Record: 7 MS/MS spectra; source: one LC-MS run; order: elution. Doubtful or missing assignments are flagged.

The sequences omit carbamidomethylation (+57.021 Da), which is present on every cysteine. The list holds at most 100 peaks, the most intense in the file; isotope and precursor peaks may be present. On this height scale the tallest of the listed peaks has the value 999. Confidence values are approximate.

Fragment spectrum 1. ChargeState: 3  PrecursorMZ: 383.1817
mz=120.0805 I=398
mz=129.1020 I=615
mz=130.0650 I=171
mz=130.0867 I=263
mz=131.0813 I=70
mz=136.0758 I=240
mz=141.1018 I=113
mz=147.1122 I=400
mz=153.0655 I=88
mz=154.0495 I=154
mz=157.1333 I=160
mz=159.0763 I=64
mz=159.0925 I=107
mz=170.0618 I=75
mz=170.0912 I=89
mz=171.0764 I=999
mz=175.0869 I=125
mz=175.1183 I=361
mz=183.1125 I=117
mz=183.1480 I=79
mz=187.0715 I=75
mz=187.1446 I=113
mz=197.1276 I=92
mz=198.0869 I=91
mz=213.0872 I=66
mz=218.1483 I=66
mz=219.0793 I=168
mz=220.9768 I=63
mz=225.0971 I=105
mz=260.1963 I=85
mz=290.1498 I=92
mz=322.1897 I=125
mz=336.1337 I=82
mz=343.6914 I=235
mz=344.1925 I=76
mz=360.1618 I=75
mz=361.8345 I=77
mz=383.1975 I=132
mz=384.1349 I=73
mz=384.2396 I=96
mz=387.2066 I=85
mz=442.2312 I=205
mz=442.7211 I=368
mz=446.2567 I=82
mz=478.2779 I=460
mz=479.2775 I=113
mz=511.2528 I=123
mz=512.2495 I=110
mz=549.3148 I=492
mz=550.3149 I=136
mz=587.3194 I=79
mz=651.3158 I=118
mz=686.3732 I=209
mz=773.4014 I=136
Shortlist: no peptide assigned

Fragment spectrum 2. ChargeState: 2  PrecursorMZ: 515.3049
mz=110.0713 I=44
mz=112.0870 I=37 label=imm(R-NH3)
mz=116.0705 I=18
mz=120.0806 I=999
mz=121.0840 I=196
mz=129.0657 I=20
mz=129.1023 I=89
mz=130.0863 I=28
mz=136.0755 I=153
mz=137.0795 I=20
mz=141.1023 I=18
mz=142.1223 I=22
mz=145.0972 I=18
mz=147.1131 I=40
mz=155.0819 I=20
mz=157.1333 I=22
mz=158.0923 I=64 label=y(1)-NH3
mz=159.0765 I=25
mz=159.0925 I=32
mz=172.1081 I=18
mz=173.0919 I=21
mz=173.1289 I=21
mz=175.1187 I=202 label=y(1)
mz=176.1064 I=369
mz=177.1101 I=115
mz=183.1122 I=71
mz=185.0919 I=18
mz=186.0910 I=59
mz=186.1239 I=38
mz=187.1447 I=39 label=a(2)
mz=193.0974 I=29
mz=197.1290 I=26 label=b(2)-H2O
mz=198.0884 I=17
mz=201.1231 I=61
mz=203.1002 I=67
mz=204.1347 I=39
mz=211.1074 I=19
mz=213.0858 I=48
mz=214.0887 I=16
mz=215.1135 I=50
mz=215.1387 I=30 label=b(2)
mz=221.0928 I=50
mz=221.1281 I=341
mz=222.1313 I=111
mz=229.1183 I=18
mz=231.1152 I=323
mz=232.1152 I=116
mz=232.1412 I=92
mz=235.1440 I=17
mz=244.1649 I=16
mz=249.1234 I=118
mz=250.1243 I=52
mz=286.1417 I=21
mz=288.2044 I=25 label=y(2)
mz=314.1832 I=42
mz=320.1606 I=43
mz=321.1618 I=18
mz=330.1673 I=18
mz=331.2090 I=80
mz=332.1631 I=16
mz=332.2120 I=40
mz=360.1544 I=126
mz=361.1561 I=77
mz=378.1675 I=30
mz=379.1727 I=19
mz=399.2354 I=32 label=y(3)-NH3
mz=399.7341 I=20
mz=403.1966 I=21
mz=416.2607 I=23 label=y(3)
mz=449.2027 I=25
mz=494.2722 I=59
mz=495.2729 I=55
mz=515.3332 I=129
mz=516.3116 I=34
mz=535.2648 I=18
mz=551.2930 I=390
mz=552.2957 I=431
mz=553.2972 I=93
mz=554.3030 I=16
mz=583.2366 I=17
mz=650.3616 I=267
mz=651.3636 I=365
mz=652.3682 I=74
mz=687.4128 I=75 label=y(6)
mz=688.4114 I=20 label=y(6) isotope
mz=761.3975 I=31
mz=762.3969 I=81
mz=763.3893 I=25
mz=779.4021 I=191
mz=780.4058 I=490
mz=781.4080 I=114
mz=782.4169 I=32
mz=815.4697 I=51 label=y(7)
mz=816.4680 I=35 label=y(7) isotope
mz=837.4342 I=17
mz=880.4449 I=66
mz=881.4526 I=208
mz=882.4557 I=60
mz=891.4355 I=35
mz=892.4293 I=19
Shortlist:
  LTQGTLQLR [moderate]
Looks chimeric with: FTEVGYVGR (2+, m/z 514.26): y(2) 232.1412, b(2) 249.1234, y(3) 331.2090, b(3) 378.1675, y(4) 494.2722, y(5) 551.2930, y(6) 650.3616, y(7) 779.4021, y(8) 880.4449

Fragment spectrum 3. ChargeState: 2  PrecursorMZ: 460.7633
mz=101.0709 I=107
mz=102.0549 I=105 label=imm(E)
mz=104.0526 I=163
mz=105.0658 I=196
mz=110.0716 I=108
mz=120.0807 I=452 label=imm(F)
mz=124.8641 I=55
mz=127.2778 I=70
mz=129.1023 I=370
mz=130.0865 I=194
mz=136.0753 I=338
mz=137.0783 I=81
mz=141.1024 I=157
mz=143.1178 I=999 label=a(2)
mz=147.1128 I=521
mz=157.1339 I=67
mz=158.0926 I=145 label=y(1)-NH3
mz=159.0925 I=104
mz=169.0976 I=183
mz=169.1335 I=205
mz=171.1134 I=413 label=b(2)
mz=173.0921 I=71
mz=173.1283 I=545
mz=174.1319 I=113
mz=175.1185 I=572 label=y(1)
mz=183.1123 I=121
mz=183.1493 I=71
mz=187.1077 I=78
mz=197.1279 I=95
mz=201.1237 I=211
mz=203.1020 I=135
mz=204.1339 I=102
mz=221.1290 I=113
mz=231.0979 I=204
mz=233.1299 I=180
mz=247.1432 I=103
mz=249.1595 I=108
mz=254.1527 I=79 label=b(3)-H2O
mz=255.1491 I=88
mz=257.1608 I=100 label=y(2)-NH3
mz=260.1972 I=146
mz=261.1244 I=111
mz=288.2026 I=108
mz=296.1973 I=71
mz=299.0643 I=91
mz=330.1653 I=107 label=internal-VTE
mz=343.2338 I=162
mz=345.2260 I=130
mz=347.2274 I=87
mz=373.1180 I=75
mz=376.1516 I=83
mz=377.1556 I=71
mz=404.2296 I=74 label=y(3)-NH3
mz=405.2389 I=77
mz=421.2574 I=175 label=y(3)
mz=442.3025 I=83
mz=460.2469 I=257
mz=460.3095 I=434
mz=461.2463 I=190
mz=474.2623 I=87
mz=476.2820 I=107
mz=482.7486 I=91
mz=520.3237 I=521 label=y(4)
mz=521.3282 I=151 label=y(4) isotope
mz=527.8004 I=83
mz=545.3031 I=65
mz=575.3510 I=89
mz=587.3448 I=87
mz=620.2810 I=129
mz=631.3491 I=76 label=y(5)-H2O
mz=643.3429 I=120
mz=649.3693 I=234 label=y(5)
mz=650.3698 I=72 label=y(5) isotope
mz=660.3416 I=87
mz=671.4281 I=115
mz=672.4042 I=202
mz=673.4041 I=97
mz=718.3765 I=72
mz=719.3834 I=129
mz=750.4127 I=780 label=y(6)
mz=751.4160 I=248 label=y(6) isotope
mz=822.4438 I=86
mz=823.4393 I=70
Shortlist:
  AVTEVFVR [high]
PTMs: none | From protein: Valine--tRNA ligase (valS, Q1LK19) | Residues: 158-165

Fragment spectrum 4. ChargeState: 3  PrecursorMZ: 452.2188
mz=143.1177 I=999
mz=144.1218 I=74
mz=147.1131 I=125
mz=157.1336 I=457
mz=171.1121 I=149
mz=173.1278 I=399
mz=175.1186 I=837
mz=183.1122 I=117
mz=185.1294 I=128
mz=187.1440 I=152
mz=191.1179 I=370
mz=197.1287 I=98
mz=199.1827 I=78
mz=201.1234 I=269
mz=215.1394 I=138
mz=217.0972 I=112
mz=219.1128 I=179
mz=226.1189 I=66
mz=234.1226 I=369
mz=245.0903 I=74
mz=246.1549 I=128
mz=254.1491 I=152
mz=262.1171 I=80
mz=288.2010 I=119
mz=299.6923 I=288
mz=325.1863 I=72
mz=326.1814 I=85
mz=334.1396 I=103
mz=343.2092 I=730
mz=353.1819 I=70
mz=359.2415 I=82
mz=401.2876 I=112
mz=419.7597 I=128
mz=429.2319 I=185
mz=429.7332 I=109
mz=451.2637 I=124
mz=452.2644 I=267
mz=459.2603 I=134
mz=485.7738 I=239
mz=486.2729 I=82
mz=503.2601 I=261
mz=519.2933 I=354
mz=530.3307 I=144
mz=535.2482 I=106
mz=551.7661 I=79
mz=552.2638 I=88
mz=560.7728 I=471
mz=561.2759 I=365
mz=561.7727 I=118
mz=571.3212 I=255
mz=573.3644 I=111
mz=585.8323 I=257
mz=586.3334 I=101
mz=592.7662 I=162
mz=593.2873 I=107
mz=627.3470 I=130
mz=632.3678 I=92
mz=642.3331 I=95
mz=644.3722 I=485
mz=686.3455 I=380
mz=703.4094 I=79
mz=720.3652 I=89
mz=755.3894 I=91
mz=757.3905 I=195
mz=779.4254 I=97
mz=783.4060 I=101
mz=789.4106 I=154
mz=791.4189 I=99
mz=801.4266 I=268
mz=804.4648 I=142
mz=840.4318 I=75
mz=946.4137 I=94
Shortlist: none found

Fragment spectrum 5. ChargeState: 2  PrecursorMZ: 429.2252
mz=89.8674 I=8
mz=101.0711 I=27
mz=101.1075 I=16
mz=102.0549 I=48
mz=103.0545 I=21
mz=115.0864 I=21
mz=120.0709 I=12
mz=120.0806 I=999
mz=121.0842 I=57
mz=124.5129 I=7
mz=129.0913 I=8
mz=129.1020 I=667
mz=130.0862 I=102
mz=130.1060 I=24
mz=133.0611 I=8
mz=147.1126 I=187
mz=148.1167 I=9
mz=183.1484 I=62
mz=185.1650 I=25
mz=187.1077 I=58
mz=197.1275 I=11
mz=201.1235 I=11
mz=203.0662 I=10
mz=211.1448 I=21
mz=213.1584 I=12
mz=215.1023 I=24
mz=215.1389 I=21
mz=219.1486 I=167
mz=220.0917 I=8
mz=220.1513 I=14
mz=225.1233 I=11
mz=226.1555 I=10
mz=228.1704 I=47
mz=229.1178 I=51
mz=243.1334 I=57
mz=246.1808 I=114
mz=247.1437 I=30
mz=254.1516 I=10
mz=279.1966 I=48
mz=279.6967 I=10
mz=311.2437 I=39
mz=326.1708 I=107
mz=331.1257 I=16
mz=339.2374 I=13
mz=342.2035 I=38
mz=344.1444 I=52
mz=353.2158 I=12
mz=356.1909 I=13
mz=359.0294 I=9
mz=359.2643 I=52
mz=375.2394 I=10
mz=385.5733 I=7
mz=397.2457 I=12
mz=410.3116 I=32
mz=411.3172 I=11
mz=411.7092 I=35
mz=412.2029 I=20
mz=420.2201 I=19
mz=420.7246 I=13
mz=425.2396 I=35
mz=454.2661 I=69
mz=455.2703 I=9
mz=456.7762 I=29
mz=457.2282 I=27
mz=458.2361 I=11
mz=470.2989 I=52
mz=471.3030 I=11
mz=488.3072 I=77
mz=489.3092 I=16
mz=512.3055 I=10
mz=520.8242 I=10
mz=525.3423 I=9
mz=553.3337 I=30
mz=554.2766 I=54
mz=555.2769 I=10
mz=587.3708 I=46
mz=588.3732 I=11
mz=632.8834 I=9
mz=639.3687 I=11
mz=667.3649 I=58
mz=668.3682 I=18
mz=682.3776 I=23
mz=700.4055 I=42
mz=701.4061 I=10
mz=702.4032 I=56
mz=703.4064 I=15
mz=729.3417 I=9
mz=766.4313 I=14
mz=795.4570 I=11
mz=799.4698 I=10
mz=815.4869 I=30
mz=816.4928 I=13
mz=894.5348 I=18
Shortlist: unassigned
A peptide near this m/z would explain some peaks: FVKPLDVELVK (3+, m/z 429.60): y(1) 147.1126, y(2) 246.1808, b(2) 247.1437, y(3) 359.2643, b(3) 375.2394, y(4) 488.3072, b(6) 700.4055, y(6) 702.4032, b(7) 799.4698, y(7) 815.4869

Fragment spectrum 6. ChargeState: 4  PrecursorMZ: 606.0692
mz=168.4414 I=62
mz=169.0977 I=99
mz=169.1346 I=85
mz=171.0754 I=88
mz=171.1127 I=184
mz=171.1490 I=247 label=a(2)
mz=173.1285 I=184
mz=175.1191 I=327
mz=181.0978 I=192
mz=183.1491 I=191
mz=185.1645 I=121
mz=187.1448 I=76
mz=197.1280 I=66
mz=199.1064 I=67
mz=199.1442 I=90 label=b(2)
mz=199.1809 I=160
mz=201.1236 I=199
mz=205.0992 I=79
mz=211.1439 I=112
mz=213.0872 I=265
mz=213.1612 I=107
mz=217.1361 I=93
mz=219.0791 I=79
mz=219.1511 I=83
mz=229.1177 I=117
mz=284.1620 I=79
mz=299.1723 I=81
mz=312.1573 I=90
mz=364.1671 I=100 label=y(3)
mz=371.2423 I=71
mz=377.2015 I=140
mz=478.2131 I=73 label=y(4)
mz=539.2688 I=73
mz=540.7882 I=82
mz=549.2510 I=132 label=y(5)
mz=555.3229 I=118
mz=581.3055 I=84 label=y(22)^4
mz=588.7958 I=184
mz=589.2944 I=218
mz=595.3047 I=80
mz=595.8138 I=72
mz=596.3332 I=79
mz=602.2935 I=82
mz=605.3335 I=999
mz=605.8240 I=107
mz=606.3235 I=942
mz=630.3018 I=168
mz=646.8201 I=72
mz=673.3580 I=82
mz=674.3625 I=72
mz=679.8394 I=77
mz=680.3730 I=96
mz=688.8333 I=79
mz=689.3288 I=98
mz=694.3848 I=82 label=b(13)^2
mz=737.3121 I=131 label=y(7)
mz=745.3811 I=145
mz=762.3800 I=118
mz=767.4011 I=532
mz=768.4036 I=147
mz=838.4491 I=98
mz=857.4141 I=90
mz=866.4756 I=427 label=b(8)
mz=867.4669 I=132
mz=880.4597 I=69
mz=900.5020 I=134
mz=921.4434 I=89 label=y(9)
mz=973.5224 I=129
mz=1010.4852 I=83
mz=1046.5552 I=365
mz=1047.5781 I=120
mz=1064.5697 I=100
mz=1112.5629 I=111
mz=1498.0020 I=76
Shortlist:
  VVTMLANHLTHGLLLAGMANCGK [high]
PTMs: only the fixed ones | From protein: Beta-hexosaminidase (nagZ, Q1LKN6) | Residues: 153-175

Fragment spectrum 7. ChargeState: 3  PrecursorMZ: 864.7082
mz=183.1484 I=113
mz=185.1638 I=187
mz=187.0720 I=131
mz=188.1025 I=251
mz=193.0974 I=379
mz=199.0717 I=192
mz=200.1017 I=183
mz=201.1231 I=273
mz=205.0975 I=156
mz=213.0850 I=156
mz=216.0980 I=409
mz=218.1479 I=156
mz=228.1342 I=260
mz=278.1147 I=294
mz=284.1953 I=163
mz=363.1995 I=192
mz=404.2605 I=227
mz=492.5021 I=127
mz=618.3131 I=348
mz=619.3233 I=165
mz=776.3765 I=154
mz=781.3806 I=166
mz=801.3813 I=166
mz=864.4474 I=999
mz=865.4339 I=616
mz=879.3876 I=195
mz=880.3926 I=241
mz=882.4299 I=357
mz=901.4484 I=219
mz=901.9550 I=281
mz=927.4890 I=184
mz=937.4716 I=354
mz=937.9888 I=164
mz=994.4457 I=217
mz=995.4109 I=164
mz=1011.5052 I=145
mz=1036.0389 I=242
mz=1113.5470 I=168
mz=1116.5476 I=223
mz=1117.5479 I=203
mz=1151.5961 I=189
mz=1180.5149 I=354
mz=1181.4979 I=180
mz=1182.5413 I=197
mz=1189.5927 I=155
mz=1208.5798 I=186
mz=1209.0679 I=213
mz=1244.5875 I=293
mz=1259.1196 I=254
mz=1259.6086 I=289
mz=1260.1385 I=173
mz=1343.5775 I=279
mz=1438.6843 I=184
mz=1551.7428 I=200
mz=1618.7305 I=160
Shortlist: unidentified

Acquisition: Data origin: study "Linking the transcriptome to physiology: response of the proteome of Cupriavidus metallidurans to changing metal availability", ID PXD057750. Taxon: Cupriavidus metallidurans CH34. Sample details: medium: Tris-buffered mineral salt medium with sodium gluconate. Digestion protease: trypsin. MS2 spectra: HCD, acquired on Orbitrap Exploris 480.